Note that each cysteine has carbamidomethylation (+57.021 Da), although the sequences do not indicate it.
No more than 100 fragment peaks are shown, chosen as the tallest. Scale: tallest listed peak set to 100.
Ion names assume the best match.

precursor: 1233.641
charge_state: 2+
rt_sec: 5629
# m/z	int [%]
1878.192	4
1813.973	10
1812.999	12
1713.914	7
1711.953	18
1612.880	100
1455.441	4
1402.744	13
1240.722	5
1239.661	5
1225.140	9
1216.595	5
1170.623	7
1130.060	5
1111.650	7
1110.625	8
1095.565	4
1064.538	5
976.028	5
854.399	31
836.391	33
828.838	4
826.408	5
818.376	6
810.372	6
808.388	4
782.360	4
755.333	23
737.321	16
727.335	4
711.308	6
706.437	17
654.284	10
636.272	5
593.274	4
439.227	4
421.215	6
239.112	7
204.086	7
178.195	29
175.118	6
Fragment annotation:
- 175.12: y1+
- 239.11: int TH
- 439.23: int VTHT
- 636.27: b7-H2O+
- 654.28: b7+
- 706.44: y6+
- 727.34: a8+
- 737.32: b8-H2O+
- 755.33: b8+
- 826.41: a9+
- 836.39: b9-H2O+
- 854.40: b9+
- 1064.54: b11+
- 1225.14: p-NH3++
- 1402.74: y12+
- 1612.88: y14+
- 1711.95: y15+
- 1813.00: y16+
Rank 1: SGDGVTHTVPIYEGYALPHAILR, 90%
Mods: none; Intensity explained: 67%; Cleavages seen: 6 of 22; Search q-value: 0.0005; Precursor neutral mass: 2465.267 Da; Cleavage: one end was not made by the enzyme; Stretches of unproven order: S1-H7, P10-I11, Y12-L17, P18-L22

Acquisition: Organism of origin: Homo sapiens. Sample conditions: material: retinal pigment epithelium, organelle-enriched fraction; clinical group: no AMD (Minnesota Grading System stage 1). The protein sample was treated with trypsin for digestion. Measured on Orbitrap Fusion Lumos.